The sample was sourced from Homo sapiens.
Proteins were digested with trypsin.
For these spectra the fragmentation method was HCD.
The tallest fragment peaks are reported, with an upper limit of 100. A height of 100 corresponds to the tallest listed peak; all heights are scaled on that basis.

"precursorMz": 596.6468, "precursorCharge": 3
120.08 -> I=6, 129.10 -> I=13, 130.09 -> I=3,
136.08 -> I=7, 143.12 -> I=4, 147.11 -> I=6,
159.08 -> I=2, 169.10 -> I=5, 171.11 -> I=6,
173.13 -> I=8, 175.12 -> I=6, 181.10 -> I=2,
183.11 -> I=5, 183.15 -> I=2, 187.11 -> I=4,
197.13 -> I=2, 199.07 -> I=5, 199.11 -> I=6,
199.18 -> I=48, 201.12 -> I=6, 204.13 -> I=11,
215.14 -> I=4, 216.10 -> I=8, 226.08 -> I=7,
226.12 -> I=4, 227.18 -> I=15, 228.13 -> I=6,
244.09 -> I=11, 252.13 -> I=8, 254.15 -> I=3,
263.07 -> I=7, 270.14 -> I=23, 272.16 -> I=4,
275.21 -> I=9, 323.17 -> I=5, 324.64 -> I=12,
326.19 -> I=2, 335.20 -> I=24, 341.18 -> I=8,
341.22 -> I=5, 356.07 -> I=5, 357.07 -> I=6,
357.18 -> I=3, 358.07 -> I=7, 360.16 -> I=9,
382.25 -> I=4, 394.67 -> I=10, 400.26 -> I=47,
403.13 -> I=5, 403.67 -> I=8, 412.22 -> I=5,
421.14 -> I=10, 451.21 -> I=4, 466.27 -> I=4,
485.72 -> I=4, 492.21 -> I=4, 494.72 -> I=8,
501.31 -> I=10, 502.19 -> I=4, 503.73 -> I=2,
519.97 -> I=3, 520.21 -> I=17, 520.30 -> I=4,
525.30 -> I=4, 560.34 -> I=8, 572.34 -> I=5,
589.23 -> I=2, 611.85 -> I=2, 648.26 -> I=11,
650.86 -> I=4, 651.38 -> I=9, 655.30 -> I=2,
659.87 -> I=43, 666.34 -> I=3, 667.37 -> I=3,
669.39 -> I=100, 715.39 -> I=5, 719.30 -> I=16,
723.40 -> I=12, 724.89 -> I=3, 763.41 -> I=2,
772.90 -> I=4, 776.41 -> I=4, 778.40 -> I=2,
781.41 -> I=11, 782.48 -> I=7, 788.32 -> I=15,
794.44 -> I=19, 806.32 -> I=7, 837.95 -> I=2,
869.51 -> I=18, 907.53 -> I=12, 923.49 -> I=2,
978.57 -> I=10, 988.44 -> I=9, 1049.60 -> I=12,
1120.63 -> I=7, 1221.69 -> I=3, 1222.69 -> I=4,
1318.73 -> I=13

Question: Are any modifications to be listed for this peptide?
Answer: Yes, modified as follows: oxidation on M1.

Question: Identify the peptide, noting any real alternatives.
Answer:
1) M[Oxidation]DSAVQASLSLPATPVGK: 0.99

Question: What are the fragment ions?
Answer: 129.10 y1-H2O+; 130.09 y1-NH3+; 147.11 y1+; 187.11 y2-NH3+; 199.07 b2-CH4SO+; 204.13 y2+; 252.13 int. PAT-H2O; 254.15 int. PVG; 263.07 b2+; 270.14 int. PAT; 272.16 int. ASL; 326.19 y7-H2O++; 335.20 y7++; 382.25 y4-H2O+; 400.26 y4+; 403.13 b4-H2O+; 421.14 b4+; 466.27 int. PATPV; 492.21 a5+; 501.31 y5+; 502.19 b5-H2O+; 520.21 b5+; 572.34 y6+; 648.26 b6+; 651.38 y7-H2O+; 655.30 b7-CH4SO+; 669.39 y7+; 719.30 b7+; 782.48 y8+; 788.32 b8-H2O+; 869.51 y9+; 988.44 b10-H2O+